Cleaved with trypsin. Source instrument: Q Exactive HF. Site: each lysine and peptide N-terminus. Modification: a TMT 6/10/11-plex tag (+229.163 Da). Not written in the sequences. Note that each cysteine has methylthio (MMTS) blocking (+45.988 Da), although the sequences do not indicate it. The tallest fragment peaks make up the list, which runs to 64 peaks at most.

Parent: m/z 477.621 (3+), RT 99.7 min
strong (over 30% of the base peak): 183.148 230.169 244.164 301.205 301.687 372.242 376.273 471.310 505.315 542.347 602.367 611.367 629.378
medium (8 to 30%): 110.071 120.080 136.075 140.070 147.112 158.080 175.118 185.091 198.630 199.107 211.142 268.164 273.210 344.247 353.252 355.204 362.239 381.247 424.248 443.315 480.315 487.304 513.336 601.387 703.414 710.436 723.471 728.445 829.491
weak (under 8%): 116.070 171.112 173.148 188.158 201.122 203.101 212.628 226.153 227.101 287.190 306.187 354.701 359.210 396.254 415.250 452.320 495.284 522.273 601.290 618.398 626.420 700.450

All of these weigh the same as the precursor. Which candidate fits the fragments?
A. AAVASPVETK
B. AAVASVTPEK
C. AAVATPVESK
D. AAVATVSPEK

AAVASVTPEK, option B.

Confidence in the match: confident
Ions assigned: y3+ 602.37; tag ion 230.17; b2+ 372.24; y1+ 376.27; b3+ 471.31; b5+ 629.38; b5-H2O+ 611.37; b4+ 542.35; y2+ 505.32; y3++ 301.69; b1+ 301.21; b6+ 728.45; b6-H2O+ 710.44; a1+ 273.21; a2+ 344.25; a3+ 443.32; y4+ 703.41; int(TP) 199.11; y2-H2O+ 487.30; a5+ 601.39; b7+ 829.49; int(AV) 171.11; int(VT) 201.12; a6+ 700.45; int(PE) 227.10